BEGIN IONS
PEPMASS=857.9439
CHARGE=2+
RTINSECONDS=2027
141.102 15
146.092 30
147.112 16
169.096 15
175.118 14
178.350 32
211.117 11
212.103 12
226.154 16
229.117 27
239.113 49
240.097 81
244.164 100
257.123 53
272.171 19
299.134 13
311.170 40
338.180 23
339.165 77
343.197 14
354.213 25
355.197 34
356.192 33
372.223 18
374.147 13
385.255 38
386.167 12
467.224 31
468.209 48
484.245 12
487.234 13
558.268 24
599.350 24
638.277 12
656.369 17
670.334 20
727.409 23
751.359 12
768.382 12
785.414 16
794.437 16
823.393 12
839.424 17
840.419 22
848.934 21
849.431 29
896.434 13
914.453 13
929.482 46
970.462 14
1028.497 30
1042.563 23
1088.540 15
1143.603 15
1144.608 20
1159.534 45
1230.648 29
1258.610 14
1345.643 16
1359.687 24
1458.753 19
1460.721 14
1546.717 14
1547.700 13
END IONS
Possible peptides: {"QQVESTLAMQNLQPK": "99%"}
Modified residues: none | Calculated monoisotopic mass: 1713.8720 Da | Bonds covered: 11 of 14 | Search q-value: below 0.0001 | Precursor neutral mass: 1713.873 Da | Order taken from the database: A8-M9, N11-L12
Assigned peaks:
147.112 y1
244.164 y2
372.223 y3
599.350 y5
727.409 y6
929.482 y8
1042.563 y9
1143.603 y10
1230.648 y11
1359.687 y12
1458.753 y13
257.123 b2
356.192 b3
226.154 y2-H2O
354.213 y3-H2O
355.197 y3-NH3
239.113 b2-H2O
240.097 b2-NH3
338.180 b3-H2O
339.165 b3-NH3
467.224 b4-H2O
468.209 b4-NH3
768.382 b7-H2O
839.424 b8-H2O
970.462 b9-H2O
848.934 parent-H2O++
849.431 parent-NH3++
229.117 internal-VE
374.147 internal-MQN
487.234 internal-MQNL
1144.608 y10 iso1

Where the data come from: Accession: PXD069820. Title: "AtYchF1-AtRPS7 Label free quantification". Material from Arabidopsis thaliana was analysed. Sample conditions: material: whole seedlings; time: 11 days old. Digest: trypsin. Spectra were acquired by HCD fragmentation; the instrument was Orbitrap Fusion Lumos.